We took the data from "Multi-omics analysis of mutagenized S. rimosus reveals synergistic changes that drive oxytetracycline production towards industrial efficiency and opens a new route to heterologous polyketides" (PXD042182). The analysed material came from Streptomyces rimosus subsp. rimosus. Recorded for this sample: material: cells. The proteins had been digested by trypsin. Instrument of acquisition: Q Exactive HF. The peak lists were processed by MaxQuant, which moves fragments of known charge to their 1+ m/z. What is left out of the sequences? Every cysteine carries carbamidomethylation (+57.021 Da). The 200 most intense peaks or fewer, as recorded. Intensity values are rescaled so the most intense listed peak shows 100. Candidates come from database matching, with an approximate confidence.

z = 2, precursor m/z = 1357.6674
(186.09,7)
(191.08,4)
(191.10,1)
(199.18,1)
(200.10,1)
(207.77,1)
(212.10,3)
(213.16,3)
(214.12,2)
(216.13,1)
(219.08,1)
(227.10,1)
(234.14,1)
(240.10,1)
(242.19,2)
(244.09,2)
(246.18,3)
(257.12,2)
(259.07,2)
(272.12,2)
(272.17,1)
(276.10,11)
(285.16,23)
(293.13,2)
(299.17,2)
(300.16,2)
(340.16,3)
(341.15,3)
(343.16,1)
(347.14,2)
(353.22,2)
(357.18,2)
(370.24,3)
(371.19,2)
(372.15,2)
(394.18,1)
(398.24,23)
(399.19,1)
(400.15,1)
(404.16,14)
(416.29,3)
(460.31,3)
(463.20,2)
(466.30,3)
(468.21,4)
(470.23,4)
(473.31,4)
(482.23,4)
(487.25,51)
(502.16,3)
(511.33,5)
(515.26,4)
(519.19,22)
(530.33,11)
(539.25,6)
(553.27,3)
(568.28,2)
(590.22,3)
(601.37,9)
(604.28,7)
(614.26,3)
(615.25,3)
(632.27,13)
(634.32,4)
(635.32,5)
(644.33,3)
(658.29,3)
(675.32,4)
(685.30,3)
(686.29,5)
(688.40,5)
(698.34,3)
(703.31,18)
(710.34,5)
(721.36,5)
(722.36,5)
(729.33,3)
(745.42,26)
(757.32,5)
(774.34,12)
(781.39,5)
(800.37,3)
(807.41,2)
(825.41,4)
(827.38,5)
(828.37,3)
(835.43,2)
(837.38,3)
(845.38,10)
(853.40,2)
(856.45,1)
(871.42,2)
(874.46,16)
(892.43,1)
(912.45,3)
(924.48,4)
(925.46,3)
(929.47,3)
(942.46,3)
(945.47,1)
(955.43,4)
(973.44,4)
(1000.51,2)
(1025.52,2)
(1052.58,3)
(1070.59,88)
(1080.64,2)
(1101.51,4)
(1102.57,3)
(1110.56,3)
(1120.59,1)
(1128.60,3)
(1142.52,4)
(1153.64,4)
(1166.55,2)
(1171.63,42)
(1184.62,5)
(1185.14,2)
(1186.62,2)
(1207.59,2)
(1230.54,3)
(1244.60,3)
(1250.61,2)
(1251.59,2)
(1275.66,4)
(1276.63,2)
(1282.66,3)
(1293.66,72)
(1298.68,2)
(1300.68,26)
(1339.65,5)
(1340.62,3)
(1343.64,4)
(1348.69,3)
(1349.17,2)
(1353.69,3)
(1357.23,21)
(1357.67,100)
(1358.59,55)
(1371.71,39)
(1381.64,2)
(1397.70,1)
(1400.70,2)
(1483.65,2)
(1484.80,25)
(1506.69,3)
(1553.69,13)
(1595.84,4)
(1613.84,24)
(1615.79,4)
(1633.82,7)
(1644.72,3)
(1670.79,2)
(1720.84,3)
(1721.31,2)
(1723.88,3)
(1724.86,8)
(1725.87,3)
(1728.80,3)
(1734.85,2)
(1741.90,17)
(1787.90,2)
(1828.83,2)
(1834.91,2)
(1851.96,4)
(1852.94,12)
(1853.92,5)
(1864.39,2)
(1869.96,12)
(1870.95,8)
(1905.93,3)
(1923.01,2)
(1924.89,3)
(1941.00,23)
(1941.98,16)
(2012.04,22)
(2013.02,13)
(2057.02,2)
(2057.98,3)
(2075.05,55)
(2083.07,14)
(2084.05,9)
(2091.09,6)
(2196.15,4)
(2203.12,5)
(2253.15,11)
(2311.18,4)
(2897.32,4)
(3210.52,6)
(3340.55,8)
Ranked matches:
#1 M[+15.9949]QQDLAAAQQELAETPVEGSAGGGLVK (99%)
PTMs: oxidation on M1 | Monoisotopic mass: 2713.3229 Da | Precursor error: -1.0 ppm | Share of listed intensity explained: 53% | Backbone bonds with an ion: 22 of 26 | From protein: Nucleoid-associated protein SRIMR7_18125 (SRIMR7_18125, A0ABY3Z3F3) | Location: 19-45 | Organism: Streptomyces rimosus | Order taken from the database: M1-Q2, P16-V17, G24-L25, V26-K27
Peak identities: 186.09 = int. AGG; 200.10 = int. AQ; 212.10 = b2-CH4SO; 213.16 = int. LV; 214.12 = int. AAA; 244.09 = int. QD; 246.18 = y2; 257.12 = int. QQ; 259.07 = b2-NH3; 276.10 = b2; 285.16 = int. GGGL; 300.16 = int. DLA; 340.16 = b3-CH4SO; 357.18 = int. QDL; 371.19 = int. QEL; 372.15 = int. QQD; 399.19 = int. AETP; 404.16 = b3; 416.29 = y4; 470.23 = int. PVEGS; 473.31 = y5; 502.16 = b4-NH3; 519.19 = b4; 530.33 = y6; 568.28 = b5-CH4SO; 601.37 = y7; 604.28 = a5; 614.26 = b5-H2O; 632.27 = b5; 675.32 = a6; 685.30 = b6-H2O; 688.40 = y8; 703.31 = b6; 745.42 = y9; 757.32 = b7-NH3; 774.34 = b7; 781.39 = b8-CH4SO; 845.38 = b8; 856.45 = y10-H2O; 874.46 = y10; 955.43 = b9-H2O; 973.44 = b9; 1052.58 = y12-H2O; 1070.59 = y12; 1101.51 = b10; 1171.63 = y13; 1230.54 = b11; 1282.66 = y14-H2O; 1300.68 = y14; 1353.69 = y15-H2O; 1357.67 = precursor 2+; 1371.71 = y15; 1484.80 = y16; 1595.84 = y17-H2O; 1613.84 = y17; 1723.88 = y18-H2O; 1741.90 = y18; 1852.94 = y19-NH3; 1869.96 = y19; 1870.95 = y19 isotope; 1905.93 = b18-CH4SO; 1941.00 = y20; 2012.04 = y21; 2083.07 = y22; 2196.15 = y23; 2311.18 = y24